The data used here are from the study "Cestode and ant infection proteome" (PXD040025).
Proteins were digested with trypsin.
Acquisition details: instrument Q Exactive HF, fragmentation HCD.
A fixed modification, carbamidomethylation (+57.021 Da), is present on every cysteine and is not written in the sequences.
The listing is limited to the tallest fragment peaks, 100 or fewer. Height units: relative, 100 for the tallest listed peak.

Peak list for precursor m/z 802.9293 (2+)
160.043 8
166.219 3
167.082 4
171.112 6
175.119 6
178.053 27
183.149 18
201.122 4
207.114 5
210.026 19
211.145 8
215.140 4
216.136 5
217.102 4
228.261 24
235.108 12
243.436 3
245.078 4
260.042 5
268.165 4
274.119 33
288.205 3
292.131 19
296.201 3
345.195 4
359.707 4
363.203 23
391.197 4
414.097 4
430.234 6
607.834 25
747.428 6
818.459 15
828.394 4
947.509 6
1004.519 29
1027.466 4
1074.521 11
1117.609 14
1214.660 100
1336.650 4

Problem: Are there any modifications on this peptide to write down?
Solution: The answer is no.

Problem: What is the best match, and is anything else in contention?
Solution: FSGVPLGEACTVVIR
Certainty: confident, 99%

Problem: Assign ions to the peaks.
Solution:
LG internal 171.112
y1 175.119
PL-CO internal 183.149
a2 207.114
PL internal 211.145
b2 235.108
PLG internal 268.165
b3-H2O 274.119
y2 288.205
b3 292.131
a4 363.203
b4 391.197
y11^2 607.834
y6 747.428
y7 818.459
y8 947.509
y9 1004.519
y10 1117.609
y11 1214.660

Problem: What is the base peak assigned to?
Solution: The peak at m/z 1214.660 is assigned to y11, which represents the last 11 residues (PLGEACTVVIR), charge 1+.

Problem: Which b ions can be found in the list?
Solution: b2, b3 and b4.